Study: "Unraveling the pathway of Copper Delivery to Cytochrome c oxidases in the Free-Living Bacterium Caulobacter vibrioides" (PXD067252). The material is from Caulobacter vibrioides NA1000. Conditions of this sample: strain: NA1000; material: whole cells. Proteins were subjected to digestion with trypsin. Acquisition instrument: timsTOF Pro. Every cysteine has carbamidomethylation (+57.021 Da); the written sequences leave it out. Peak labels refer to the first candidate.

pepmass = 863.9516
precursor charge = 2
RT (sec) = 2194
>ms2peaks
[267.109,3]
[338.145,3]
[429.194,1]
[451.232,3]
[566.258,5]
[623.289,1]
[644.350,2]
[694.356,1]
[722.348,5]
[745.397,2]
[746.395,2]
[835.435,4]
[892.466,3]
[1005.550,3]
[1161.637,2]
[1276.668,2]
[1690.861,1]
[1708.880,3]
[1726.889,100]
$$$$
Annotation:
b2 267.109
b3 338.145
b4 451.232
b5 566.258
y7 644.350
a7 694.356
b7 722.348
y8 745.397
b8 835.435
y9 892.466
y10 1005.550
y12 1161.637
y13 1276.668
p 1726.889
Putative peptide: HEALDGVLFTGGVQAGR (firm)
PTMs: none
Molecular formula: C75H119N23O24
Monoisotopic mass: 1725.8798 Da
Precursor error: +5.1 ppm
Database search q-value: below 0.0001
Taxon: Caulobacter vibrioides
Order not shown by the fragments: H1-E2, G6-V7, G11-R17